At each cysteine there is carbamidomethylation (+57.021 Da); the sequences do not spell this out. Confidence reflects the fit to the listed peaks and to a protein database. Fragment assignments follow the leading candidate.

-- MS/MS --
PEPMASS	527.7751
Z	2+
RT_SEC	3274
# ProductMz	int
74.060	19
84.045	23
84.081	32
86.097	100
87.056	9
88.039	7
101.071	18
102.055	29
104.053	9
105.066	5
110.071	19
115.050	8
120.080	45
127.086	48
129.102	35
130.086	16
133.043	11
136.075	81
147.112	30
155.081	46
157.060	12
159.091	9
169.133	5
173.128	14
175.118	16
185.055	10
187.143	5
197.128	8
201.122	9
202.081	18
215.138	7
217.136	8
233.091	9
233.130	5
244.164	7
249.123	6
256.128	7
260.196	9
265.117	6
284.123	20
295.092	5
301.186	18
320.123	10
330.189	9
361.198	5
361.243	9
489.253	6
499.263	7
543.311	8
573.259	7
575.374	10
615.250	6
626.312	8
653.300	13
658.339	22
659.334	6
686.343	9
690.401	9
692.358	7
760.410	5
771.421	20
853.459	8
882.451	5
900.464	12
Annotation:
y1 +K	147.112
y2 +P	244.164
y3 +G	301.186
y5 +IE	543.311
y6 +D	658.339
y7 +I	771.421
y8 +E	900.464
y9(2+) +P	499.263
b2 +GP	155.081
b3 +E	284.123
y1-H2O	129.102
y1-NH3	130.086
y8-H2O	882.451
a2	127.086
a3	256.128
immonium E-H2O	84.045
immonium K-NH3	84.081
immonium L/I	86.097
immonium D	88.039
immonium E	102.055
Peptide: GPEIDIEGPK
Est. probability: 99%
Molecular formula: C46H75N11O17; Precursor mass error: +1.3 ppm; Explained intensity: 49%; Bond coverage: 8 of 9; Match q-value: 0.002; Source protein: AHNAK nucleoprotein (AHNAK, A0A671VWS5); Species: Sparus aurata; Order not fixed by the main ion series: I6-E7

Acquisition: Material from Sparus aurata was analysed. The digest was prepared with trypsin. Measurements were performed with Q Exactive as the instrument.